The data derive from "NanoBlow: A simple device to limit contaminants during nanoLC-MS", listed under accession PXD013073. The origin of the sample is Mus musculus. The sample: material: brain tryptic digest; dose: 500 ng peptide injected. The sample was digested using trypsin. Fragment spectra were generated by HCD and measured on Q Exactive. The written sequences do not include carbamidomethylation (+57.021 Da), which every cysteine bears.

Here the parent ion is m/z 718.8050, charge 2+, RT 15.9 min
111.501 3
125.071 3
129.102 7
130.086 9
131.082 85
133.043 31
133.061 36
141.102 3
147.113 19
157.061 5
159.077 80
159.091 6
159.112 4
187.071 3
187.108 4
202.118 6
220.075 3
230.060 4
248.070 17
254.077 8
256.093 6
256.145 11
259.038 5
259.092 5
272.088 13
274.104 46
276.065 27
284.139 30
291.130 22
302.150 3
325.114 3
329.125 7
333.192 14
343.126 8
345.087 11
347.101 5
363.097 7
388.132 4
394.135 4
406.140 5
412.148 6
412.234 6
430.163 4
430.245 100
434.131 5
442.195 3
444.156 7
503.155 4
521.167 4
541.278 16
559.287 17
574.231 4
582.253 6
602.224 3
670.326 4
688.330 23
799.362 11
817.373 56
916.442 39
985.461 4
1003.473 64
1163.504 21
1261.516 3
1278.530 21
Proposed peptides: {"SADCSVEEEPWK": "99%"}
Formula: C60H89N15O24S | Error: +2.0 ppm | Explained intensity: 85% | Bond coverage: 10 of 11 | Residues whose order the peaks leave open: S1-A2
Interpreted peaks: {"147.11": "y1", "333.19": "y2", "430.25": "y3", "559.29": "y4", "688.33": "y5", "817.37": "y6", "916.44": "y7", "1003.47": "y8", "1163.50": "y9", "582.25": "y9++", "1278.53": "y10", "159.08": "b2", "274.10": "b3", "434.13": "b4", "521.17": "b5", "129.10": "y1-H2O", "130.09": "y1-NH3", "412.23": "y3-H2O", "541.28": "y4-H2O", "670.33": "y5-H2O", "799.36": "y6-H2O", "985.46": "y8-H2O", "1261.52": "y10-NH3", "256.09": "b3-H2O", "503.16": "b5-H2O", "602.22": "b6-H2O", "131.08": "a2", "406.14": "a4", "159.11": "internal SV-CO", "187.07": "internal AD", "187.11": "internal SV", "220.08": "internal CS-CO", "230.06": "internal CS-H2O", "248.07": "internal CS", "256.15": "internal PW-CO", "259.09": "internal EE", "276.07": "internal DC", "284.14": "internal PW", "345.09": "internal DCS-H2O", "347.10": "internal ADC", "363.10": "internal DCS", "388.13": "internal EEE", "133.04": "immonium C(cam)", "159.09": "immonium W"}